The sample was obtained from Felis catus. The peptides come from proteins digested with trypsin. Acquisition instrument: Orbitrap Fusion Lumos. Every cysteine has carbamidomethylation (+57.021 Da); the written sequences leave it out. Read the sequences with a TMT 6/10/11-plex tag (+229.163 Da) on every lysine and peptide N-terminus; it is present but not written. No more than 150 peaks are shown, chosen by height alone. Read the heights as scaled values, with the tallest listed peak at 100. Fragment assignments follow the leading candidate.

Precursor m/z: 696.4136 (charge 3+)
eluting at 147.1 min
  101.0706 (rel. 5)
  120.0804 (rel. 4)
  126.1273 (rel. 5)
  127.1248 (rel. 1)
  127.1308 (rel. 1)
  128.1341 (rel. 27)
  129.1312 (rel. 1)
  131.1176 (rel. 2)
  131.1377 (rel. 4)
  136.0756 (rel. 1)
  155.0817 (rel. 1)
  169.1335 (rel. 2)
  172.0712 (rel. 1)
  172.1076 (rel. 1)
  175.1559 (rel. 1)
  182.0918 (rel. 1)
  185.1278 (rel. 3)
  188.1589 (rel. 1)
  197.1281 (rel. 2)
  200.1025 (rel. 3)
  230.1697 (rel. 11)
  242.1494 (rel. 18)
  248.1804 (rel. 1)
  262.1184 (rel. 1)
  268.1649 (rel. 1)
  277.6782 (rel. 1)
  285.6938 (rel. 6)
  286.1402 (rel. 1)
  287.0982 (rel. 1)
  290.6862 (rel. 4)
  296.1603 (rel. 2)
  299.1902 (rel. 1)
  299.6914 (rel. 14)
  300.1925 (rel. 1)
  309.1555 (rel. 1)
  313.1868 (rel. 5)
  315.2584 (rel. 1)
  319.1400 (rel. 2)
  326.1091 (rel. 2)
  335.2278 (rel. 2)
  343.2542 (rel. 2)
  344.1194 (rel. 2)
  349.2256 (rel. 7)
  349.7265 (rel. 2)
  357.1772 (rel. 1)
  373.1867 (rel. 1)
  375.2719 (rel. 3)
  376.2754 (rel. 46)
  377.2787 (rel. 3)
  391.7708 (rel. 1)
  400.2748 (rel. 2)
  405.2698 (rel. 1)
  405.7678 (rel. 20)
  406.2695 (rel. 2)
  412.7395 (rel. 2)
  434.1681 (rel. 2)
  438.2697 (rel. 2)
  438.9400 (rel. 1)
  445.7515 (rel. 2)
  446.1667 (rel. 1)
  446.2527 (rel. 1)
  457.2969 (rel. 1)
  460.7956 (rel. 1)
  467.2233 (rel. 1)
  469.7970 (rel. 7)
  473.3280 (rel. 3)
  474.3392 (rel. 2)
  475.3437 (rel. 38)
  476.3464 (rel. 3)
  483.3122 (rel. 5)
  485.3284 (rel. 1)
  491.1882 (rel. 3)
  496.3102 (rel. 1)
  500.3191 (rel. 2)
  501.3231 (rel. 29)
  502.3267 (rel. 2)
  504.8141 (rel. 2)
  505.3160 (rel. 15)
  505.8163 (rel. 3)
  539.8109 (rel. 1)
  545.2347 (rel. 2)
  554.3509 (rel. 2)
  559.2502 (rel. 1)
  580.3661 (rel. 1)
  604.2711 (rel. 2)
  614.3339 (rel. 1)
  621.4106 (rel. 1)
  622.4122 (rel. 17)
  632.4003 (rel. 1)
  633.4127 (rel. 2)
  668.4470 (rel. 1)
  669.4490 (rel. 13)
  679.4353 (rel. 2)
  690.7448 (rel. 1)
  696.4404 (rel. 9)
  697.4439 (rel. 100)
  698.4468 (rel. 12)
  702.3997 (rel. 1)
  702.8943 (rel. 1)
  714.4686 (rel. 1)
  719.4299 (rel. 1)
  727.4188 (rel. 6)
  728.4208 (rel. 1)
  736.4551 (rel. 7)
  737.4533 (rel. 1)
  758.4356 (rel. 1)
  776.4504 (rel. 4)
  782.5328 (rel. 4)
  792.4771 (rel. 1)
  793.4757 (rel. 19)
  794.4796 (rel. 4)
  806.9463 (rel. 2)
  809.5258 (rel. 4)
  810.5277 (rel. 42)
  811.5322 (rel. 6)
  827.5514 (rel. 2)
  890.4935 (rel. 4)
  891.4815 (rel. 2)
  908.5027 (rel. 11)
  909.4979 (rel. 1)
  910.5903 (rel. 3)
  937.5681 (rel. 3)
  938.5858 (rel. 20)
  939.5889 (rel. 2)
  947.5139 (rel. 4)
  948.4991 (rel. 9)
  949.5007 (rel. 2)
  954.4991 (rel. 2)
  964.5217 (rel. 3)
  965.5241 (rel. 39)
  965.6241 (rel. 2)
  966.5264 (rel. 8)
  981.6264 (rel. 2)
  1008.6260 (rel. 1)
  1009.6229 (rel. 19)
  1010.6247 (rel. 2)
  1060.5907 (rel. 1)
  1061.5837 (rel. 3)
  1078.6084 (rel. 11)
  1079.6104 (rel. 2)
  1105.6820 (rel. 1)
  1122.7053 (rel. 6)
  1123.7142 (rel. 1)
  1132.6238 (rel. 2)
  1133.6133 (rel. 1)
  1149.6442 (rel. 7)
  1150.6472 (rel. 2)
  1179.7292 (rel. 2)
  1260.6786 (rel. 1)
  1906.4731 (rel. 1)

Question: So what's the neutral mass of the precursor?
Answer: M = (m/z − 1.00728) × 3 = 2086.219 Da.

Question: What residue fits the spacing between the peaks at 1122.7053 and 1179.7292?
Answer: The residue matching the gap of 57.0239 is glycine (G), residue mass 57.0215.

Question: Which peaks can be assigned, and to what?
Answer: 101.0706 Q immonium, 120.0804 F immonium, 126.1273 tag reporter, 127.1248 tag reporter, 127.1308 tag reporter, 128.1341 tag reporter, 129.1312 tag reporter, 131.1377 tag reporter, 169.1335 internal PV-CO, 172.0712 internal GN, 172.1076 internal QA-CO, 185.1278 internal AL, 197.1281 internal PV, 200.1025 internal QA, 230.1697 cleaved tag, 242.1494 internal LQ, 262.1184 internal NF, 286.1402 internal LGD, 287.0982 internal DGN, 313.1868 internal LQA, 315.2584 a1, 319.1400 internal GNF, 343.2542 b1, 344.1194 internal GDGN, 357.1772 internal ALGD, 376.2754 y1, 377.2787 y1+i, 400.2748 b2, 434.1681 internal DGNF, 438.2697 internal PVLQ, 445.7515 y6-H2O(2+), 446.2527 y6-H2O(2+)+i, 473.3280 a3, 475.3437 y2, 476.3464 y2+i, 483.3122 b3-H2O, 501.3231 b3, 502.3267 b3+i, 539.8109 y8(2+), 580.3661 b4-H2O, 622.4122 y3, 679.4353 b5-H2O, 719.4299 y4-NH3, 736.4551 y4, 737.4533 y4+i, 776.4504 y5-NH3, 782.5328 a6, 793.4757 y5, 794.4796 y5+i, 810.5277 b6, 811.5322 b6+i, 890.4935 y6-H2O, 891.4815 y6-NH3, 908.5027 y6, 909.4979 y6+i, 910.5903 a7, 938.5858 b7, 939.5889 b7+i, 947.5139 y7-H2O, 948.4991 y7-NH3, 949.5007 y7-NH3+i, 965.5241 y7, 966.5264 y7+i, 981.6264 a8, 1009.6229 b8, 1010.6247 b8+i, 1060.5907 y8-H2O, 1061.5837 y8-NH3, 1078.6084 y8, 1079.6104 y8+i, 1105.6820 b9-NH3, 1122.7053 b9, 1123.7142 b9+i, 1132.6238 y9-NH3, 1149.6442 y9, 1150.6472 y9+i, 1179.7292 b10, 1260.6786 y10-NH3

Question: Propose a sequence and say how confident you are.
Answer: LGTPVLQALGDGNFVK (prob. 99%)

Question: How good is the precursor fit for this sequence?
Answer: The m/z should be 696.4137 in theory, so the error is -0.1 ppm.

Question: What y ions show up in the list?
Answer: y1, y2, y3, y4, y5, y6, y7, y8 and y9.